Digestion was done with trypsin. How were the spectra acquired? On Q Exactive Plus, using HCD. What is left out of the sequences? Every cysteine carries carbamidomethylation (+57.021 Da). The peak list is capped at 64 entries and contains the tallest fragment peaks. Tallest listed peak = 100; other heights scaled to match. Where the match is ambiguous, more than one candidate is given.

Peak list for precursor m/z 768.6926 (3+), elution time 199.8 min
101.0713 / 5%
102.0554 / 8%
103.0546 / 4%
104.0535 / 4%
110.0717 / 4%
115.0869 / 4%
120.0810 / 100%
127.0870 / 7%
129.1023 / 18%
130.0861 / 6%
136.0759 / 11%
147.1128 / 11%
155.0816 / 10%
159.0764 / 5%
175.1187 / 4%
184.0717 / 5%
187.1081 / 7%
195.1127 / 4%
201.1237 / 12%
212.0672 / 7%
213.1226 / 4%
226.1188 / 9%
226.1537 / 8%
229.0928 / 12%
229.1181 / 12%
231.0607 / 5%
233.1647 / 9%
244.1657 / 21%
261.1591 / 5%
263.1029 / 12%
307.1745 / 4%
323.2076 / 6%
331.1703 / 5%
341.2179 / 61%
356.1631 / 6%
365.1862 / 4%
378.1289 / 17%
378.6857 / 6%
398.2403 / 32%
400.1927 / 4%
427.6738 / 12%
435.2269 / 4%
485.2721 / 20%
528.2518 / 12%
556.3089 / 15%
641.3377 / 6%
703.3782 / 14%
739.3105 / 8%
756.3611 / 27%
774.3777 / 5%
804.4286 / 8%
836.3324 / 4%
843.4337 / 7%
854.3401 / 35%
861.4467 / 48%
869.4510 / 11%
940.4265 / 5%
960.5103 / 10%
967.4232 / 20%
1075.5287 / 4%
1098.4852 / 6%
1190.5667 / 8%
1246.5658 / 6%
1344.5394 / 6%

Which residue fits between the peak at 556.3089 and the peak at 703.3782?
The difference is 147.0693, which corresponds to phenylalanine (F), residue mass 147.0684.

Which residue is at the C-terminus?
Lysine (K).

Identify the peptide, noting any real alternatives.
SSRS(+79.97)QLDLFDDVGTFASGPPK, fairly high; SS(+79.97)RSQLDLFDDVGTFASGPPK, very low
The peaks do not settle the modification site.

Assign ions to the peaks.
imm Q 101.0713, imm F 120.0810, int. GP-CO 127.0870, y1-H2O 129.1023, y1-NH3 130.0861, y1 147.1128, int. GP 155.0816, int. GT 159.0764, int. PP 195.1127, int. LD-CO 201.1237, y2-H2O 226.1537, int. LD 229.1181, int. DD 231.0607, int. LF-CO 233.1647, y2 244.1657, int. LF 261.1591, int. FD 263.1029, y3-H2O 323.2076, b3 331.1703, y3 341.2179, int. FDD 378.1289, b7-H3PO4(2+) 378.6857, y4 398.2403, b4-H3PO4 400.1927, b7(2+) 427.6738, b8-H3PO4(2+) 435.2269, y5 485.2721, b5-H3PO4 528.2518, y6 556.3089, b6-H3PO4 641.3377, y7 703.3782, b6 739.3105, b7-H3PO4 756.3611, y15-H2O(2+) 774.3777, y8 804.4286, b7-H2O 836.3324, y9-H2O 843.4337, b7 854.3401, y9 861.4467, b8-H3PO4 869.4510, y10 960.5103, b8 967.4232, y12 1190.5667, b11-H3PO4 1246.5658, b11 1344.5394

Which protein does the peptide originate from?
ADP-ribosylation factor GTPase-activating protein 2 (ARFGAP2, Q8N6H7), residues 337 to 357.

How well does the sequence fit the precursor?
With a calculated m/z of 768.6896, the error comes to +3.8 ppm.

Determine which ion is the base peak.
The ion at m/z 120.0810 is imm F, corresponding to the immonium ion of phenylalanine.

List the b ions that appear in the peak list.
b3, b6, b7, b8 and b11.